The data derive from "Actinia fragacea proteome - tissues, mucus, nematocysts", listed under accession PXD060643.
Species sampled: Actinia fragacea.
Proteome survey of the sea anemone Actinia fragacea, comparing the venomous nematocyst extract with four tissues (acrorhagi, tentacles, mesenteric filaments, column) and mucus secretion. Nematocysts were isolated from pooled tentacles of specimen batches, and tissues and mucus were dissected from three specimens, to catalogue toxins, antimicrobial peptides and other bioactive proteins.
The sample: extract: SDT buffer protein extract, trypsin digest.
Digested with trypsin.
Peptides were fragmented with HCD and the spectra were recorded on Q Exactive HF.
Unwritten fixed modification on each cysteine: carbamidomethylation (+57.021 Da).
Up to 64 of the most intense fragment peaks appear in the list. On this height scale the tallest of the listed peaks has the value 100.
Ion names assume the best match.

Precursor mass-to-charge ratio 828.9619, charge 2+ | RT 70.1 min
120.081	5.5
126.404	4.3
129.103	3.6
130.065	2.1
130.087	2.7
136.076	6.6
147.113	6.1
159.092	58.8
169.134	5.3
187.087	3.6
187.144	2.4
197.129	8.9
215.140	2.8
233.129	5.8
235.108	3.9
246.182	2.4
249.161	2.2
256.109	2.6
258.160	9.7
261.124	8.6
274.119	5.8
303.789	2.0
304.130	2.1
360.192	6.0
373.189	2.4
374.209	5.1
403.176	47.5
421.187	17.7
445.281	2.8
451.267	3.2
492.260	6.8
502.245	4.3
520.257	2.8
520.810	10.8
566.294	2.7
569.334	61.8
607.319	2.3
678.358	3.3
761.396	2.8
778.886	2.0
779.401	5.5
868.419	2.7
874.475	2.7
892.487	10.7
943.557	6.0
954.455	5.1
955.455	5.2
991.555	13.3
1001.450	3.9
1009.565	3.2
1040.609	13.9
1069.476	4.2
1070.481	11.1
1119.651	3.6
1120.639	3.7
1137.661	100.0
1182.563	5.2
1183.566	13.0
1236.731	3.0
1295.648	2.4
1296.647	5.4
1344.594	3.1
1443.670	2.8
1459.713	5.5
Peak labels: 120.081 = imm(F), 129.103 = y1-H2O+, 130.087 = y1-NH3+, 147.113 = y1+, 159.092 = imm(W), 169.134 = int(VP-CO), 187.144 = int(TL-CO), 197.129 = int(VP), 215.140 = int(TL), 235.108 = b2+, 246.182 = y2+, 256.109 = int(SW-H2O), 274.119 = int(SW), 373.189 = int(SWV), 403.176 = b3-H2O+, 421.187 = b3+, 492.260 = a4+, 502.245 = b4-H2O+, 520.257 = b4+, 520.810 = y10++, 569.334 = y11++, 607.319 = int(PPGLNQ), 943.557 = y9+, 1040.609 = y10+, 1119.651 = y11-H2O+, 1120.639 = y11-NH3+, 1137.661 = y11+, 1236.731 = y12+
Suggested sequence: FSWVPPGLNQATLVK - 99%
Molecular formula: C79H121N19O20; Calculated mass: 1655.9035 Da; Explained intensity: 69%; Bonds covered: 7 of 14; Observed mass: 1655.909 Da